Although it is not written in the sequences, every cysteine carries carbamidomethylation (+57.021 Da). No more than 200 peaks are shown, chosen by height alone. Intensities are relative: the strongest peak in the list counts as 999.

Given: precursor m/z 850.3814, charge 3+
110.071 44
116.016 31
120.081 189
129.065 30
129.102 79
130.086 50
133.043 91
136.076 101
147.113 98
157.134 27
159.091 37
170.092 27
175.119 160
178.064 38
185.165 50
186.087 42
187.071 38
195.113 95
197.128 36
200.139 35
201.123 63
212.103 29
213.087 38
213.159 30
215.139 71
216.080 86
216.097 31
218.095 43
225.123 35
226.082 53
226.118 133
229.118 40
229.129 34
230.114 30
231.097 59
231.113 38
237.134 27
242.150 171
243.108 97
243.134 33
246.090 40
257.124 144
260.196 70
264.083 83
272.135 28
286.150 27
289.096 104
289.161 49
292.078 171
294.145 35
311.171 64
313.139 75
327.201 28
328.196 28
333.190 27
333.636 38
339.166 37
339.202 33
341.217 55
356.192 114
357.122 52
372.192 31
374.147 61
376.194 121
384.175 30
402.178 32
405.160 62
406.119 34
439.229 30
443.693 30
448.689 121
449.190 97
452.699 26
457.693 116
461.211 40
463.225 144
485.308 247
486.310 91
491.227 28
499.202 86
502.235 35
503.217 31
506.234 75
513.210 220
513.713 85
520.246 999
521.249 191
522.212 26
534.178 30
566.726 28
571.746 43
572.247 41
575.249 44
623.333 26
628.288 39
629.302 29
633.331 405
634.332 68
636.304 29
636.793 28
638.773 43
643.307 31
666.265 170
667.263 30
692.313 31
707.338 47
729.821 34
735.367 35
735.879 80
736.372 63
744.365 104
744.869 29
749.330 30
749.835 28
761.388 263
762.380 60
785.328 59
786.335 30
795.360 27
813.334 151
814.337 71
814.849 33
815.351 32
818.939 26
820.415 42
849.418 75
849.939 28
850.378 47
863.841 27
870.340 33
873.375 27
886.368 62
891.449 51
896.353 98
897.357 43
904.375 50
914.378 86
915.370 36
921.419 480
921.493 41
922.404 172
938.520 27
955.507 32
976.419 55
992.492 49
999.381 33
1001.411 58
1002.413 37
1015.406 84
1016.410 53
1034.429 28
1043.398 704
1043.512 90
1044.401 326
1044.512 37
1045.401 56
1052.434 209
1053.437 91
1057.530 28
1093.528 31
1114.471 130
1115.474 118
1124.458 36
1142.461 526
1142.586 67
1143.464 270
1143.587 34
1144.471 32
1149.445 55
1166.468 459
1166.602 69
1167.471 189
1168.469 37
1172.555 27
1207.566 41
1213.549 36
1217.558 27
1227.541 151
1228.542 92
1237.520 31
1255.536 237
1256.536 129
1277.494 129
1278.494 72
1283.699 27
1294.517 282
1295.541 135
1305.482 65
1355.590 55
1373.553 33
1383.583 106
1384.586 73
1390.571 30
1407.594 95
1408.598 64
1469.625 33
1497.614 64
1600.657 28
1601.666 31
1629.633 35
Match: REGYCFTEVLQNMCQIGSSNR, probability 99%
Error: -1.3 ppm | Source protein: Fibrillin-1 (FBN1, P35555) | Position in protein: 2335-2355 | Species: Homo sapiens | Measured neutral mass: 2548.122 Da
Peak identities: 120.081 [immonium F], 133.043 [immonium C(cam)], 136.076 [immonium Y], 175.119 [y1], 272.135 [y2-NH3], 286.150 [b2], 289.161 [y2], 333.636 [b5++], 341.217 [int. VLQ], 356.192 [int. LQN], 372.192 [y7-H2O++], 374.147 [int. QNM], 376.194 [y3], 402.178 [int. CQI], 406.119 [int. NMC], 448.689 [b7-H2O++], 449.190 [b7-H2O++ iso1], 452.699 [y8-NH3++], 457.693 [b7++], 461.211 [y8++], 463.225 [y4], 502.235 [y5-H2O], 503.217 [y5-NH3], 506.234 [b4], 513.210 [b8-H2O++], 513.713 [b8-H2O++ iso1], 520.246 [y5], 521.249 [y5 iso1], 522.212 [b8++], 534.178 [int. QNMC], 571.746 [b9++], 572.247 [b9++ iso1], 628.288 [b10++], 633.331 [y6], 634.332 [y6 iso1], 638.773 [y11-H2O++], 666.265 [b5], 667.263 [b5 iso1], 744.365 [y7-NH3], 761.388 [y7], 813.334 [b6], 814.337 [b6 iso1], 850.378 [precursor+++], 886.368 [b14-NH3++], 914.378 [b7], 921.419 [y8]

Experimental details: The analysed material came from Homo sapiens. Experimental condition: clinical group: histologically normal; time: adult; material: ovary; extract: basic reversed-phase peptide fractionation; method: basic reversed-phase fractionation, LTQ Orbitrap Elite; fraction: 03. The peptide ions were fragmented by HCD.